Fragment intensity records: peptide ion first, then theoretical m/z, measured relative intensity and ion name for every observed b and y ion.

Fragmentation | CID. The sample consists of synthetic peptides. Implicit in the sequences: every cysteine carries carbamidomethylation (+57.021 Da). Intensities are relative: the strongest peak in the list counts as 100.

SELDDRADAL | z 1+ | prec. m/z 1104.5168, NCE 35
{545.30, 29.0} = y5
{560.22, 1.0} = b5
{660.33, 61.0} = y6
{716.32, 9.0} = b6
{775.36, 4.0} = y7
{787.36, 3.0} = b7
{888.44, 28.0} = y8
{902.39, 100.0} = b8
{973.42, 16.0} = b9
{1017.48, 1.0} = y9

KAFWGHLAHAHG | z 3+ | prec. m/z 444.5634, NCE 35
{200.14, 2.0} = b2
{211.10, 2.0} = y4++
{213.10, 12.0} = y2
{284.14, 6.0} = y3
{303.16, 12.0} = y6++
{364.19, 23.0} = b6++
{371.69, 8.0} = y7++
{400.20, 13.0} = y8++
{421.19, 30.0} = y4
{456.25, 6.0} = b8++
{492.23, 36.0} = y5
{493.24, 26.0} = y9++
{524.78, 11.0} = b9++
{533.29, 4.0} = b4
{560.30, 17.0} = b10++
{566.78, 84.0} = y10++
{590.31, 4.0} = b5
{602.29, 100.0} = y11++
{605.32, 25.0} = y6
{628.83, 17.0} = b11++
{727.37, 12.0} = b6
{742.37, 3.0} = y7
{799.40, 5.0} = y8

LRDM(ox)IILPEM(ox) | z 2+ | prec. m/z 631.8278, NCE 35
{295.10, 2.0} = y2
{392.15, 100.0} = y3
{505.23, 40.0} = y4
{618.32, 2.0} = y5
{645.34, 5.0} = b5
{758.42, 45.0} = b6
{871.51, 76.0} = b7
{1097.60, 6.0} = b9

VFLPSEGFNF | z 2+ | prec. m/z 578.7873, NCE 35
{166.09, 5.6} = y1
{247.14, 33.3} = b2
{280.13, 22.2} = y2
{360.23, 44.4} = b3
{427.20, 1.9} = y3
{457.28, 16.7} = b4
{484.22, 18.5} = y4
{544.31, 11.1} = b5
{613.26, 11.1} = y5
{673.36, 24.1} = b6
{700.29, 9.3} = y6
{730.38, 1.9} = b7
{797.35, 100.0} = y7
{877.45, 37.0} = b8
{910.43, 3.7} = y8
{991.49, 22.2} = b9

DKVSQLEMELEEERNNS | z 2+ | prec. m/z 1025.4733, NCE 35
{343.20, 7.0} = b3
{430.23, 3.0} = b4
{490.24, 15.0} = y4
{558.29, 5.0} = b5
{560.25, 1.0} = y9++
{619.28, 27.0} = y5
{625.77, 1.0} = y10++
{671.37, 18.0} = b6
{690.29, 2.0} = y11++
{746.83, 2.0} = y12++
{748.32, 36.0} = y6
{800.41, 18.0} = b7
{810.86, 1.0} = y13++
{854.38, 3.0} = y14++
{858.91, 30.0} = b14++
{877.36, 37.0} = y7
{903.91, 7.0} = y15++
{915.93, 21.0} = b15++
{931.46, 16.0} = b8
{967.96, 100.0} = y16++
{972.95, 81.0} = b16++
{990.45, 44.0} = y8
{1060.50, 16.0} = b9
{1119.49, 28.0} = y9
{1173.58, 17.0} = b10
{1250.53, 41.0} = y10
{1302.62, 17.0} = b11
{1379.57, 38.0} = y11
{1431.67, 13.0} = b12
{1492.66, 22.0} = y12
{1560.71, 11.0} = b13
{1620.72, 7.0} = y13
{1707.75, 27.0} = y14
{1716.81, 1.0} = b14
{1806.82, 6.0} = y15

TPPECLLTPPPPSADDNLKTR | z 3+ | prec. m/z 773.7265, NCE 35
{404.26, 1.0} = y3
{558.79, 1.0} = y10++
{585.23, 2.0} = b5
{607.31, 11.0} = y11++
{631.39, 2.0} = y5
{655.84, 11.0} = y12++
{698.32, 6.0} = b6
{704.36, 100.0} = y13++
{746.42, 14.0} = y6
{754.89, 20.0} = y14++
{811.40, 13.0} = b7
{861.44, 2.0} = y7
{867.97, 5.0} = y16++
{912.45, 19.0} = b8
{932.48, 3.0} = y8
{947.99, 6.0} = y17++
{1009.50, 3.0} = b9
{1012.51, 3.0} = y18++
{1019.51, 4.0} = y9
{1022.51, 6.0} = b19++
{1061.04, 12.0} = y19++
{1073.03, 2.0} = b20++
{1116.56, 6.0} = y10
{1213.62, 4.0} = y11
{1310.67, 2.0} = y12

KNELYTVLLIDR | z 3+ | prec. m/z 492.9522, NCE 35
{175.12, 4.0} = y1
{258.66, 9.0} = y4++
{290.15, 14.0} = y2
{315.20, 20.0} = y5++
{364.74, 6.0} = y6++
{375.20, 3.0} = b6++
{403.23, 100.0} = y3
{424.73, 21.0} = b7++
{481.27, 58.0} = b8++
{485.27, 3.0} = b4
{516.31, 72.0} = y4
{537.81, 57.0} = b9++
{594.36, 20.0} = b10++
{629.40, 41.0} = y5
{648.34, 4.0} = b5
{651.87, 7.0} = b11++
{728.47, 2.0} = y6
{749.38, 9.0} = b6
{848.45, 26.0} = b7
{961.54, 13.0} = b8
{1074.62, 1.0} = b9

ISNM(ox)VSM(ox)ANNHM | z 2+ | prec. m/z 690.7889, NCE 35
{287.12, 3.6} = y2
{315.17, 3.6} = b3
{401.16, 4.8} = y3
{460.19, 2.4} = y8++
{462.20, 15.5} = b4
{515.20, 17.9} = y4
{533.71, 15.5} = y9++
{561.27, 20.2} = b5
{586.24, 25.0} = y5
{590.73, 53.6} = y10++
{616.26, 16.7} = b11++
{634.25, 35.7} = y11++
{648.30, 6.0} = b6
{733.28, 20.2} = y6
{795.34, 7.1} = b7
{820.31, 100.0} = y7
{866.37, 7.1} = b8
{919.38, 32.2} = y8
{980.42, 3.6} = b9
{1066.41, 13.1} = y9
{1094.46, 1.2} = b10
{1180.45, 3.6} = y10
{1267.49, 1.2} = y11

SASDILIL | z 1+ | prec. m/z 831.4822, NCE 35
{361.14, 2.0} = b4
{474.22, 8.0} = b5
{587.30, 41.0} = b6
{673.41, 1.0} = y6
{700.39, 100.0} = b7

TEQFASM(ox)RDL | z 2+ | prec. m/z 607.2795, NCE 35
{231.10, 3.3} = b2
{247.13, 3.3} = y2
{354.67, 2.2} = y6++
{359.16, 8.8} = b3
{403.23, 16.5} = y3
{428.21, 3.3} = y7++
{484.22, 11.0} = b8++
{492.23, 5.5} = y8++
{506.22, 17.6} = b4
{541.73, 100.0} = b9++
{550.27, 26.4} = y4
{556.76, 1.1} = y9++
{577.26, 27.5} = b5
{637.30, 71.4} = y5
{664.29, 3.3} = b6
{708.33, 70.3} = y6
{811.33, 5.5} = b7
{855.40, 57.1} = y7
{967.43, 9.9} = b8
{1082.46, 4.4} = b9

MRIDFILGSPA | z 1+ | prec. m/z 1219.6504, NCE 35
{401.23, 2.0} = b3
{444.25, 6.0} = y5
{516.26, 100.0} = b4
{663.33, 27.0} = b5
{704.40, 1.0} = y7
{776.41, 12.0} = b6
{819.42, 2.0} = y8
{889.50, 37.0} = b7
{932.51, 2.0} = y9
{946.52, 26.0} = b8
{1033.55, 46.0} = b9
{1088.61, 6.0} = y10
{1130.60, 33.0} = b10